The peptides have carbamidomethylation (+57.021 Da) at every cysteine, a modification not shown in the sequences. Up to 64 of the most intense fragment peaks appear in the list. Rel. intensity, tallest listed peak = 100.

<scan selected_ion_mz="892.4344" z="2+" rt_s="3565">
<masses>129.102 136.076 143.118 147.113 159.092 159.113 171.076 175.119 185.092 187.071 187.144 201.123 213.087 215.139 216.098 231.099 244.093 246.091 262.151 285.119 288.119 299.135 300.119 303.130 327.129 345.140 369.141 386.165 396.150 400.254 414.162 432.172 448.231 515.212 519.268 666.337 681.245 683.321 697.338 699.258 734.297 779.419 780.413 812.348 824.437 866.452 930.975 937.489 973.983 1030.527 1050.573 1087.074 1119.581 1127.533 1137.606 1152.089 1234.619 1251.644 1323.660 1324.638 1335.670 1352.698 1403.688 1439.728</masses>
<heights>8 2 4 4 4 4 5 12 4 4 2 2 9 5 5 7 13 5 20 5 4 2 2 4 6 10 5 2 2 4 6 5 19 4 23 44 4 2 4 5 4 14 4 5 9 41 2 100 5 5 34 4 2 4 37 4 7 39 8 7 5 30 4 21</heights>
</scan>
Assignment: GGETSTNSIASIFAWSR
ID confidence: 99%
Lower-ranked matches: none
Mods: none
Elemental formula: C77H118N22O27
Calculated monoisotopic mass: 1782.8537 Da
Mass error: +0.3 ppm
Explained intensity: 79%
Bond coverage: 14 of 16
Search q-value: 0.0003
Observed mass: 1782.854 Da
Explained peaks: y1 175.119, y2 262.151, y3 448.231, y4 519.268, y5 666.337, y6 779.419, y7 866.452, y8 937.489, y9 1050.573, y10 1137.606, y11 1251.644, y12 1352.698, y13 1439.728, b3 244.093, b4 345.140, b5 432.172, b8 734.297, y11-NH3 1234.619, y12-NH3 1335.670, b4-H2O 327.129, b5-H2O 414.162, b6-H2O 515.212, a3 216.098, internal GE 187.071, internal SI 201.123, internal ET-H2O 213.087, internal ET 231.099, internal STN-H2O 285.119, internal GET 288.119, internal STN 303.130, imm(W) 159.092

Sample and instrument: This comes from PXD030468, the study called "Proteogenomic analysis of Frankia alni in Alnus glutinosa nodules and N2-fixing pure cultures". Experimental condition: organism: Frankia alni; strain: ACN14a. Digest: trypsin. The measurements were made on Q Exactive HF.